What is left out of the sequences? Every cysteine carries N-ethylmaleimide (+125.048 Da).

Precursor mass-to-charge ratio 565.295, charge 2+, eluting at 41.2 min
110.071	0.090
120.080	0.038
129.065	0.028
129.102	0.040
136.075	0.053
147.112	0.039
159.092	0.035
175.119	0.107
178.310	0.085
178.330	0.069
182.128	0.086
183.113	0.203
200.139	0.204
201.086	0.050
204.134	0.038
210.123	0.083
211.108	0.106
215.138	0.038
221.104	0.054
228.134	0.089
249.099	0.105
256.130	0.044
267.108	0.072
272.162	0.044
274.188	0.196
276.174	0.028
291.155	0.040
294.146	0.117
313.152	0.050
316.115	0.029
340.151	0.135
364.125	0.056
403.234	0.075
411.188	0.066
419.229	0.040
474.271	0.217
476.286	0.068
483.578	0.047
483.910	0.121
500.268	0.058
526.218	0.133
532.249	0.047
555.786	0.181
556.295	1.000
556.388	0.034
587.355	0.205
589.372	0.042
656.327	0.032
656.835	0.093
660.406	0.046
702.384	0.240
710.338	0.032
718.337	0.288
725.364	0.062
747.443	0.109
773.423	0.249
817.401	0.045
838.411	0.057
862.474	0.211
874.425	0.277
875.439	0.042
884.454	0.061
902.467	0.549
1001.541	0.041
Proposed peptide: QVEADLAEVR
Confidence: confident
Formula: C47H80N14O18
Theoretical neutral mass: 1128.5775 Da
Explained intensity: 54%
Bond coverage: 9 of 9
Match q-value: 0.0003
Measured neutral mass: 1128.575 Da
Marked peaks:
110.071	0.090 <?>
120.080	0.038 <?>
129.065	0.028 <?>
129.102	0.040 <?>
136.075	0.053 <?>
147.112	0.039 <?>
159.092	0.035 <?>
175.119	0.107 <y1>
178.310	0.085 <?>
178.330	0.069 <?>
182.128	0.086 <?>
183.113	0.203 <?>
200.139	0.204 <a2>
201.086	0.050 <?>
204.134	0.038 <?>
210.123	0.083 <b2-H2O>
211.108	0.106 <b2-NH3>
215.138	0.038 <?>
221.104	0.054 <?>
228.134	0.089 <b2>
249.099	0.105 <?>
256.130	0.044 <?>
267.108	0.072 <?>
272.162	0.044 <?>
274.188	0.196 <y2>
276.174	0.028 <?>
291.155	0.040 <?>
294.146	0.117 <?>
313.152	0.050 <?>
316.115	0.029 <internal EAD>
340.151	0.135 <b3-NH3>
364.125	0.056 <?>
403.234	0.075 <y3>
411.188	0.066 <b4-NH3>
419.229	0.040 <?>
474.271	0.217 <y4>
476.286	0.068 <?>
483.578	0.047 <?>
483.910	0.121 <?>
500.268	0.058 <?>
526.218	0.133 <b5-NH3>
532.249	0.047 <?>
555.786	0.181 <?>
556.295	1.000 <parent-H2O^2>
556.388	0.034 <?>
587.355	0.205 <y5>
589.372	0.042 <?>
656.327	0.032 <b6>
656.835	0.093 <?>
660.406	0.046 <?>
702.384	0.240 <y6>
710.338	0.032 <b7-NH3>
718.337	0.288 <?>
725.364	0.062 <?>
747.443	0.109 <?>
773.423	0.249 <y7>
817.401	0.045 <?>
838.411	0.057 <b8-H2O>
862.474	0.211 <?>
874.425	0.277 <?>
875.439	0.042 <?>
884.454	0.061 <y8-H2O>
902.467	0.549 <y8>
1001.541	0.041 <y9>

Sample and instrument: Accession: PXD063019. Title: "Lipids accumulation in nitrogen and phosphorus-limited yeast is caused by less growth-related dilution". The study's record names Yarrowia lipolytica and Rhodotorula toruloides. Recorded for this sample: strain: IFO0880; material: cells; method: label-free data-dependent acquisition, Orbitrap Fusion Lumos. The digest was prepared with trypsin. Fragmentation mode: HCD.